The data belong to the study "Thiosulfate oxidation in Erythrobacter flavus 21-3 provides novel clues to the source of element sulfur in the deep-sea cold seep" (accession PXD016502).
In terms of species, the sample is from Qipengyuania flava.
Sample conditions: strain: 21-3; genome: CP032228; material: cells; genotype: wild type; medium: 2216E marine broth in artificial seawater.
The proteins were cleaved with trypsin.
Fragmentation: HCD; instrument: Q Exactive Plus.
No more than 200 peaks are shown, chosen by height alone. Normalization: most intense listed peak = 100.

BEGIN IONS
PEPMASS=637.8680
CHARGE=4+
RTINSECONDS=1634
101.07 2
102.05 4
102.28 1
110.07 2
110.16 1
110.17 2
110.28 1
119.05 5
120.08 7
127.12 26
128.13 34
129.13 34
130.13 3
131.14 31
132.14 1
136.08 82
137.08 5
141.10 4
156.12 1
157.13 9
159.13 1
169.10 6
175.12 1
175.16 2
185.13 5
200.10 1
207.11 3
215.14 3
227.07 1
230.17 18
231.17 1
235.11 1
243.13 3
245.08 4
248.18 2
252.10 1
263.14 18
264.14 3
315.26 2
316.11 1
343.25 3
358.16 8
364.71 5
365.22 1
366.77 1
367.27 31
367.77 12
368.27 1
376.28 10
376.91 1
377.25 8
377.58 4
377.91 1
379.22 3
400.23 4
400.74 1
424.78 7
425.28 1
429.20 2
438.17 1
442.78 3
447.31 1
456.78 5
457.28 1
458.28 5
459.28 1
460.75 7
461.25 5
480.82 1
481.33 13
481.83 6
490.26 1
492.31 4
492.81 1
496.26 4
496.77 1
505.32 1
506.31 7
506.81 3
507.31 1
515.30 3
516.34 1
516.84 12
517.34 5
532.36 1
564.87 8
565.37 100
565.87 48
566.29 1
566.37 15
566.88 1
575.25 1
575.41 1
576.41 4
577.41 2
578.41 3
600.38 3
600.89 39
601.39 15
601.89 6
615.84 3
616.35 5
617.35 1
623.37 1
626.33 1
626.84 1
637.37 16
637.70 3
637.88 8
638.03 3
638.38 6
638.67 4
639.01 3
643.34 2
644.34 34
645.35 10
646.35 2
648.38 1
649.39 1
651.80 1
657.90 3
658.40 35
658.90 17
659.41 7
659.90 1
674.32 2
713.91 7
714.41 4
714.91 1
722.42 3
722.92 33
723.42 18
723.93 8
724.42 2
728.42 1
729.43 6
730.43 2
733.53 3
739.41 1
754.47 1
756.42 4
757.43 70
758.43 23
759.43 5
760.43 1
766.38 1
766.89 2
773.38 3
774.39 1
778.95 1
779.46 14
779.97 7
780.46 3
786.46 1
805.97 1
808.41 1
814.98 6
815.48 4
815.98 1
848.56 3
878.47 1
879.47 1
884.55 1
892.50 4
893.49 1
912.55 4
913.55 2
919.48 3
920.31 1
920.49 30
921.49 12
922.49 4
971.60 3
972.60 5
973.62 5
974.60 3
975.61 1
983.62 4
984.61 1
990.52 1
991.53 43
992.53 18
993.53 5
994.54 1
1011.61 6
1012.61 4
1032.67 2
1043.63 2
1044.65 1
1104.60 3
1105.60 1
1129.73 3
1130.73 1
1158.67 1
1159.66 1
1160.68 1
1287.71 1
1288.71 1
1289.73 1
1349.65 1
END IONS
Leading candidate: [+229.1629]-IDGELYAIEDAPALDK[+229.1629]K[+229.1629]
Probability correct: 99%
Close rivals: none
Mods: a TMT 6/10/11-plex tag on the N-terminus, a TMT 6/10/11-plex tag on K16 and a TMT 6/10/11-plex tag on K17
Chemical formula: C107[13C]12H193N22[15N]3O35
Cleavages seen: 16 of 16
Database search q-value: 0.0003
Source protein: UvrABC system protein A (uvrA, A0A3T1CJX4)
Protein positions: 181-197
Taxon: Qipengyuania flava
Order not fixed by the main ion series: none
Peaks accounted for: 376.28 -> y1 | 733.53 -> y2 | 367.27 -> y2++ | 848.56 -> y3 | 424.78 -> y3++ | 481.33 -> y4++ | 1032.67 -> y5 | 516.84 -> y5++ | 1129.73 -> y6 | 565.37 -> y6++ | 377.25 -> y6+++ | 600.89 -> y7++ | 658.40 -> y8++ | 722.92 -> y9++ | 779.46 -> y10++ | 814.98 -> y11++ | 343.25 -> b1 | 458.28 -> b2 | 515.30 -> b3 | 644.34 -> b4 | 757.43 -> b5 | 920.49 -> b6 | 991.53 -> b7 | 649.39 -> y8-H2O++ | 713.91 -> y9-H2O++ | 805.97 -> y11-H2O++ | 626.33 -> b4-H2O | 739.41 -> b5-H2O | 315.26 -> a1 | 616.35 -> a4 | 729.43 -> a5 | 892.50 -> a6 | 141.10 -> int AP-CO | 157.13 -> int AI-CO | 169.10 -> int AP | 185.13 -> int AI | 207.11 -> int YA-CO | 215.14 -> int EL-CO | 227.07 -> int ED-H2O | 235.11 -> int YA | 243.13 -> int EL | 245.08 -> int ED | 316.11 -> int EDA | 358.16 -> int IED | 429.20 -> int AIED | 754.47 -> int PALDK[+229.1629] | 102.05 -> imm(E) | 136.08 -> imm(Y) | 230.17 -> tag ion | 127.12 -> reporter ion | 128.13 -> reporter ion | 129.13 -> reporter ion | 130.13 -> reporter ion | 131.14 -> reporter ion | 132.14 -> reporter ion isotope | 137.08 -> imm(Y) isotope | 231.17 -> tag ion isotope | 367.77 -> y2++ isotope | 368.27 -> y2++ 2nd isotope | 377.58 -> y6+++ isotope | 377.91 -> y6+++ 2nd isotope | 425.28 -> y3++ isotope | 459.28 -> b2 isotope | 481.83 -> y4++ isotope | 517.34 -> y5++ isotope | 565.87 -> y6++ isotope | 566.37 -> y6++ 2nd isotope | 566.88 -> y6++ 3rd isotope | 601.39 -> y7++ isotope | 601.89 -> y7++ 2nd isotope | 617.35 -> a4 isotope | 645.35 -> b4 isotope | 646.35 -> b4 2nd isotope | 658.90 -> y8++ isotope | 659.41 -> y8++ 2nd isotope | 659.90 -> y8++ 3rd isotope | 723.42 -> y9++ isotope | 723.93 -> y9++ 2nd isotope | 730.43 -> a5 isotope | 758.43 -> b5 isotope | 759.43 -> b5 2nd isotope | 779.97 -> y10++ isotope | 780.46 -> y10++ 2nd isotope | 815.48 -> y11++ isotope | 815.98 -> y11++ 2nd isotope | 921.49 -> b6 isotope | 922.49 -> b6 2nd isotope | 992.53 -> b7 isotope | 993.53 -> b7 2nd isotope | 1130.73 -> y6 isotope